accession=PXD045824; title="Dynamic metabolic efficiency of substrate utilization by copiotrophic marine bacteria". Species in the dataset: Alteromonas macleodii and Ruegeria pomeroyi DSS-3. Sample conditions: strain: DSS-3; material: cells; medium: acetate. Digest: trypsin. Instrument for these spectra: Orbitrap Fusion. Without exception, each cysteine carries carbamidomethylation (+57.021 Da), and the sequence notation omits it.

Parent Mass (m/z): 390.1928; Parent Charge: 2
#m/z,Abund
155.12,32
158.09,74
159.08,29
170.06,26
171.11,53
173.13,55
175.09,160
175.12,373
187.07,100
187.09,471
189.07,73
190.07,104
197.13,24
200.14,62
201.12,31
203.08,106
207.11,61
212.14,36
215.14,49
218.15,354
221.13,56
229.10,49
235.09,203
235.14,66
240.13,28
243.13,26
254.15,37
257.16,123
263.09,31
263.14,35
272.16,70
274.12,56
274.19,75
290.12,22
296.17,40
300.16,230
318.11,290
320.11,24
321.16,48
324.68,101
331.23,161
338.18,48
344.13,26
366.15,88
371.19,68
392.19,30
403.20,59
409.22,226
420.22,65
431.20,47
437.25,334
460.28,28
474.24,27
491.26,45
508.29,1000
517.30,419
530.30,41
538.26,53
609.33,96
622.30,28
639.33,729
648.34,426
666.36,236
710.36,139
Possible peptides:
1. MMGEIAK | confident
Precursor error: -0.9 ppm; Explained intensity: 30%; Bond coverage: 5 of 6; Protein: Thiamine pyrimidine synthase (SPO1788, Q5LSI0); Protein's organism: Ruegeria pomeroyi; Neutral mass: 778.371 Da; Residues the ladder does not order: A6-K7
Fragment annotation:
200.14	y2-H2O
201.12	y2-NH3
218.15	y2
235.09	a2
263.09	b2
300.16	internal GEI
318.11	internal MGE
320.11	b3
324.68	y6 2+
331.23	y3
371.19	internal GEIA
431.20	internal MGEI
460.28	y4
517.30	y5
648.34	y6